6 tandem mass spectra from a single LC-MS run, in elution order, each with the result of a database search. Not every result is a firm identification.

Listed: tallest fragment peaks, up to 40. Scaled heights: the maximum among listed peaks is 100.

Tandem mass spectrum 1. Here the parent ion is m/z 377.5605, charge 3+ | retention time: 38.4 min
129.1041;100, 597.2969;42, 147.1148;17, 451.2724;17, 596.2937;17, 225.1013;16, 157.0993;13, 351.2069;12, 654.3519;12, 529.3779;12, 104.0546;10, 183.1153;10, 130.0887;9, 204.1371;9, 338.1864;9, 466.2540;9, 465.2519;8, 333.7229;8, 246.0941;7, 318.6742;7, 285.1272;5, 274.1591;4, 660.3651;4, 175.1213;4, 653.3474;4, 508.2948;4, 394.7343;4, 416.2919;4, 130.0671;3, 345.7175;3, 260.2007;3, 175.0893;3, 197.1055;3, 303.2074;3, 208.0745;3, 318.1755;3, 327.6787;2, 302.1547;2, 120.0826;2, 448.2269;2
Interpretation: EVLKDGDLIK selected as M+1 - 90%
Labelled peaks:
129.1041;100 = y1-H2O, 597.2969;42 = ?, 147.1148;17 = y1, 451.2724;17 = y8²⁺, 596.2937;17 = ?, 225.1013;16 = ?, 157.0993;13 = ?, 351.2069;12 = ?, 654.3519;12 = ?, 529.3779;12 = ?, 104.0546;10 = ?, 183.1153;10 = ?, 130.0887;9 = y1-NH3, 204.1371;9 = ?, 338.1864;9 = ?, 466.2540;9 = ?, 465.2519;8 = ?, 333.7229;8 = ?, 246.0941;7 = ?, 318.6742;7 = ?, 285.1272;5 = ?, 274.1591;4 = ?, 660.3651;4 = y6, 175.1213;4 = ?, 653.3474;4 = ?, 508.2948;4 = ?, 394.7343;4 = y7²⁺, 416.2919;4 = ?, 130.0671;3 = ?, 345.7175;3 = ?, 260.2007;3 = y2, 175.0893;3 = ?, 197.1055;3 = ?, 303.2074;3 = ?, 208.0745;3 = ?, 318.1755;3 = ?, 327.6787;2 = ?, 302.1547;2 = ?, 120.0826;2 = ?, 448.2269;2 = ?

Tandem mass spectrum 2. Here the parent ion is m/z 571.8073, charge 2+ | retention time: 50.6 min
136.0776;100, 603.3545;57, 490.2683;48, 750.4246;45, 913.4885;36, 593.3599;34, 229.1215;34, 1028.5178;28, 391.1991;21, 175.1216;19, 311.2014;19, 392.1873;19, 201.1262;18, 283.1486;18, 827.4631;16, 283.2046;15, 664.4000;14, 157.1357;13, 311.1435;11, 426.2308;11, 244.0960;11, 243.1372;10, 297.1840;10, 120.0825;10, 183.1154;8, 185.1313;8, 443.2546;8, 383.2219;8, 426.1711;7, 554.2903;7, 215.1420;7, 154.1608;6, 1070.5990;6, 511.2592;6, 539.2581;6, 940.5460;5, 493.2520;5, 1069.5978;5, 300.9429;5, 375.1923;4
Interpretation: IDYFIVSER selected as M+1 - 99%
Species: Carnobacterium maltaromaticum
Labelled peaks:
136.0776;100 = immonium Y, 603.3545;57 = y5, 490.2683;48 = y4, 750.4246;45 = y6, 913.4885;36 = y7, 593.3599;34 = ?, 229.1215;34 = b2, 1028.5178;28 = y8, 391.1991;21 = y3, 175.1216;19 = y1, 311.2014;19 = ?, 392.1873;19 = b3, 201.1262;18 = a2, 283.1486;18 = internal YF-CO, 827.4631;16 = ?, 283.2046;15 = ?, 664.4000;14 = ?, 157.1357;13 = ?, 311.1435;11 = internal YF, 426.2308;11 = ?, 244.0960;11 = ?, 243.1372;10 = ?, 297.1840;10 = ?, 120.0825;10 = immonium F, 183.1154;8 = ?, 185.1313;8 = ?, 443.2546;8 = ?, 383.2219;8 = ?, 426.1711;7 = internal DYF, 554.2903;7 = ?, 215.1420;7 = ?, 154.1608;6 = ?, 1070.5990;6 = ?, 511.2592;6 = a4, 539.2581;6 = b4, 940.5460;5 = ?, 493.2520;5 = ?, 1069.5978;5 = ?, 300.9429;5 = ?, 375.1923;4 = ?

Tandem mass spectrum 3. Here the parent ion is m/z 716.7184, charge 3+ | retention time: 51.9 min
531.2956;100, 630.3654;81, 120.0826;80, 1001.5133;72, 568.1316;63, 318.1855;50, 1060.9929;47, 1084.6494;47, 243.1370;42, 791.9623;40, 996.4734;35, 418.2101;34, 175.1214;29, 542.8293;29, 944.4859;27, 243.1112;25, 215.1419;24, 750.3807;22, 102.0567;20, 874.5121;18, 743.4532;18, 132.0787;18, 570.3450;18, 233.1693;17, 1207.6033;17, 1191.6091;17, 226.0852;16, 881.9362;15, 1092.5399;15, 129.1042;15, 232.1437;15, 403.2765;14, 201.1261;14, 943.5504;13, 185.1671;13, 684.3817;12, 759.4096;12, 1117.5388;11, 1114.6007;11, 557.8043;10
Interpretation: NQTQTANSAFPITEDILKR selected as M+1 - 60%; something unlisted - 40%
Labelled peaks:
531.2956;100 = ?, 630.3654;81 = ?, 120.0826;80 = immonium F, 1001.5133;72 = ?, 568.1316;63 = ?, 318.1855;50 = ?, 1060.9929;47 = ?, 1084.6494;47 = y9, 243.1370;42 = ?, 791.9623;40 = ?, 996.4734;35 = ?, 418.2101;34 = ?, 175.1214;29 = y1, 542.8293;29 = y9²⁺, 944.4859;27 = ?, 243.1112;25 = b2, 215.1419;24 = ?, 750.3807;22 = ?, 102.0567;20 = immonium E, 874.5121;18 = y7, 743.4532;18 = ?, 132.0787;18 = ?, 570.3450;18 = ?, 233.1693;17 = ?, 1207.6033;17 = ?, 1191.6091;17 = ?, 226.0852;16 = b2-NH3, 881.9362;15 = ?, 1092.5399;15 = ?, 129.1042;15 = ?, 232.1437;15 = ?, 403.2765;14 = ?, 201.1261;14 = ?, 943.5504;13 = ?, 185.1671;13 = ?, 684.3817;12 = ?, 759.4096;12 = ?, 1117.5388;11 = ?, 1114.6007;11 = ?, 557.8043;10 = ?

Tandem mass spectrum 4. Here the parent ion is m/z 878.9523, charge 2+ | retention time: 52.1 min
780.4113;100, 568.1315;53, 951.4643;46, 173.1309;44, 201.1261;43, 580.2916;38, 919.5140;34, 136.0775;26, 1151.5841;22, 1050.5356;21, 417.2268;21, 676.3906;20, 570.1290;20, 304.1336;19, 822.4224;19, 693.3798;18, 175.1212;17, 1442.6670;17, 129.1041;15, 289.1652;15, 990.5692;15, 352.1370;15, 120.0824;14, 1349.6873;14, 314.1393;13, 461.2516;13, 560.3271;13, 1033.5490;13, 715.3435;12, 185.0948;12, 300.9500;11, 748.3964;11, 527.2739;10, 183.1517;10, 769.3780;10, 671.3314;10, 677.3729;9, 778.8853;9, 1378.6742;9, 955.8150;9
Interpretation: SILGSM(ox)TVEEIYQNR selected as M+1 - 99%
Labelled peaks:
780.4113;100 = ?, 568.1315;53 = ?, 951.4643;46 = y7, 173.1309;44 = a2, 201.1261;43 = b2, 580.2916;38 = y4, 919.5140;34 = ?, 136.0775;26 = immonium Y, 1151.5841;22 = y9, 1050.5356;21 = y8, 417.2268;21 = y3, 676.3906;20 = ?, 570.1290;20 = ?, 304.1336;19 = ?, 822.4224;19 = y6, 693.3798;18 = y5, 175.1212;17 = y1, 1442.6670;17 = y12, 129.1041;15 = ?, 289.1652;15 = y2, 990.5692;15 = ?, 352.1370;15 = ?, 120.0824;14 = ?, 1349.6873;14 = ?, 314.1393;13 = ?, 461.2516;13 = ?, 560.3271;13 = ?, 1033.5490;13 = ?, 715.3435;12 = ?, 185.0948;12 = ?, 300.9500;11 = ?, 748.3964;11 = ?, 527.2739;10 = ?, 183.1517;10 = ?, 769.3780;10 = y13-H2O²⁺, 671.3314;10 = ?, 677.3729;9 = ?, 778.8853;9 = ?, 1378.6742;9 = y12-CH4SO, 955.8150;9 = ?

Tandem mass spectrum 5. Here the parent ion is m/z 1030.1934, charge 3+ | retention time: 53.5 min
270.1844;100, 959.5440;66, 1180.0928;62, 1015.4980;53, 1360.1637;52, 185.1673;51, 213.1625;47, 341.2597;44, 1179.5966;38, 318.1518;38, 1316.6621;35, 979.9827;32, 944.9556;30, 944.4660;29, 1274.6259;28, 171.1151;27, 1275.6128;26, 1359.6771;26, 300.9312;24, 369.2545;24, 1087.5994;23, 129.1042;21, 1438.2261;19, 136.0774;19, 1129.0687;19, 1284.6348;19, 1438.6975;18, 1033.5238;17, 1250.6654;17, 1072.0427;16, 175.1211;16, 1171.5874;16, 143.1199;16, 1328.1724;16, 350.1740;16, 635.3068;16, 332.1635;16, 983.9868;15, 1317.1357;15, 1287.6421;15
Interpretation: VIGVSC(cam)ITNLAAGM(ox)QASLNHAEVVETTER selected as M+2 - 80%; VIGVSC(cam)ITN(deam)LAAGM(ox)QASLNHAEVVETTER selected as M+1 - 10%
The 1 Da shift has two readings: isotope or deamidation.
Species: Carnobacterium maltaromaticum
Labelled peaks (best match):
270.1844;100 = b3, 959.5440;66 = ?, 1180.0928;62 = y22²⁺ iso1, 1015.4980;53 = y19²⁺, 1360.1637;52 = ?, 185.1673;51 = a2, 213.1625;47 = b2, 341.2597;44 = a4, 1179.5966;38 = y22²⁺, 318.1518;38 = ?, 1316.6621;35 = ?, 979.9827;32 = y18²⁺, 944.9556;30 = ?, 944.4660;29 = y17²⁺, 1274.6259;28 = ?, 171.1151;27 = internal IG, 1275.6128;26 = ?, 1359.6771;26 = ?, 300.9312;24 = ?, 369.2545;24 = b4, 1087.5994;23 = ?, 129.1042;21 = ?, 1438.2261;19 = ?, 136.0774;19 = ?, 1129.0687;19 = y21²⁺, 1284.6348;19 = y11, 1438.6975;18 = ?, 1033.5238;17 = y9, 1250.6654;17 = ?, 1072.0427;16 = y20²⁺, 175.1211;16 = y1, 1171.5874;16 = ?, 143.1199;16 = internal IG-CO, 1328.1724;16 = ?, 350.1740;16 = ?, 635.3068;16 = y5, 332.1635;16 = ?, 983.9868;15 = ?, 1317.1357;15 = ?, 1287.6421;15 = ?

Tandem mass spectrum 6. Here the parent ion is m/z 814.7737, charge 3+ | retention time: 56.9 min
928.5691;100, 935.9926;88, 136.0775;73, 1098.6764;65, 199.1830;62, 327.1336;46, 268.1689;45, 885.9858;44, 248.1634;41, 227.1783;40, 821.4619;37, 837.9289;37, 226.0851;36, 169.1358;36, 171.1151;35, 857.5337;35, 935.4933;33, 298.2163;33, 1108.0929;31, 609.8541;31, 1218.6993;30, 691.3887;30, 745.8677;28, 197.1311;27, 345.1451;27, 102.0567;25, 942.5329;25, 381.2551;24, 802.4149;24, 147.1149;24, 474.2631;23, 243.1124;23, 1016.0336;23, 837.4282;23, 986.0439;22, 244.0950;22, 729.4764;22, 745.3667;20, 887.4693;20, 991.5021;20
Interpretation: LGEGNSLEFIYPTARPFSTLTK selected as M+1 - 85%; something unlisted - 15%
Species: Carnobacterium maltaromaticum
Labelled peaks:
928.5691;100 = ?, 935.9926;88 = ?, 136.0775;73 = immonium Y, 1098.6764;65 = ?, 199.1830;62 = ?, 327.1336;46 = ?, 268.1689;45 = ?, 885.9858;44 = y15²⁺, 248.1634;41 = y2, 227.1783;40 = ?, 821.4619;37 = y14²⁺, 837.9289;37 = ?, 226.0851;36 = internal GEG-H2O, 169.1358;36 = ?, 171.1151;35 = b2, 857.5337;35 = ?, 935.4933;33 = ?, 298.2163;33 = ?, 1108.0929;31 = ?, 609.8541;31 = y11²⁺, 1218.6993;30 = y11, 691.3887;30 = y12²⁺, 745.8677;28 = ?, 197.1311;27 = ?, 345.1451;27 = ?, 102.0567;25 = immonium E, 942.5329;25 = y16²⁺, 381.2551;24 = ?, 802.4149;24 = ?, 147.1149;24 = y1, 474.2631;23 = ?, 243.1124;23 = ?, 1016.0336;23 = ?, 837.4282;23 = ?, 986.0439;22 = y17²⁺, 244.0950;22 = internal GEG, 729.4764;22 = ?, 745.3667;20 = ?, 887.4693;20 = ?, 991.5021;20 = ?

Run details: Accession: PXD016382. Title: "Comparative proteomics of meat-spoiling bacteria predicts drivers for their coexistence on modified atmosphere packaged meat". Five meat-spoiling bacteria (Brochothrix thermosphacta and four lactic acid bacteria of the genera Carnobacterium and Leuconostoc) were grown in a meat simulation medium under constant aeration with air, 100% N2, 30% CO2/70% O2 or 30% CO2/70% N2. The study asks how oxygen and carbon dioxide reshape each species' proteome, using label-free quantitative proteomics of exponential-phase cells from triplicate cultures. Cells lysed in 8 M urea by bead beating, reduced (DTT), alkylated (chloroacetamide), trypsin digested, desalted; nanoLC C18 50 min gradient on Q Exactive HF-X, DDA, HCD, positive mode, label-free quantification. Sample details: material: bacterial cells; medium: meat simulation medium; time: exponential growth phase. Proteins were digested with trypsin. Instrument and fragmentation method: Q Exactive HF-X, HCD.